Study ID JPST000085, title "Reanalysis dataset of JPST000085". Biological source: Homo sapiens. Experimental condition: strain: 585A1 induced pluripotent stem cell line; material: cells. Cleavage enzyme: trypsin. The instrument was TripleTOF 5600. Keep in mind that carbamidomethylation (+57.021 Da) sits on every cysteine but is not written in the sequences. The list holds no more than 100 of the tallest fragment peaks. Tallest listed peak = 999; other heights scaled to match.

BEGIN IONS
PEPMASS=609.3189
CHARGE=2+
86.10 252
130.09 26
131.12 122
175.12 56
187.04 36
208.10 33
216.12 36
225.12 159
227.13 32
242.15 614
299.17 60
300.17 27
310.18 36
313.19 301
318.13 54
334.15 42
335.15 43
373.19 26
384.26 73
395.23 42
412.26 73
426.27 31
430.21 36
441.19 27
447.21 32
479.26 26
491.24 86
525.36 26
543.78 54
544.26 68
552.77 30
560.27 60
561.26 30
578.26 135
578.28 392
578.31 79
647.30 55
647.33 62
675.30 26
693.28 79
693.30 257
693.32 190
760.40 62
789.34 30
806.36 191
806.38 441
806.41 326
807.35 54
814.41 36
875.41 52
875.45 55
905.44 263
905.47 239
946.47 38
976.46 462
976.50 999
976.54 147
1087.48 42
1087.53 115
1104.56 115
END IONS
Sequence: IQAVIDSGVCR, firm, 99%
Molecular formula: C50H88N16O17S
Matched intensity: 60%
Bonds covered: 9 of 10
Neutral mass: 1216.623 Da
Residues the ladder does not order: G8-V9
Interpreted peaks:
mz,ion
86.10,L/I immonium
175.12,y_1
225.12,b_2-NH3
242.15,b_2
299.17,int QAV
313.19,b_3
318.13,y_2-NH3
335.15,y_2
395.23,b_4-NH3
412.26,b_4
491.24,y_4
543.78,y_10-H2O++
544.26,y_10-NH3++
552.77,y_10++
560.27,y_5-H2O
561.26,y_5-NH3
578.28,y_5
675.30,y_6-H2O
693.30,y_6
806.38,y_7
905.44,y_8
976.50,y_9
1087.53,y_10-NH3
1104.56,y_10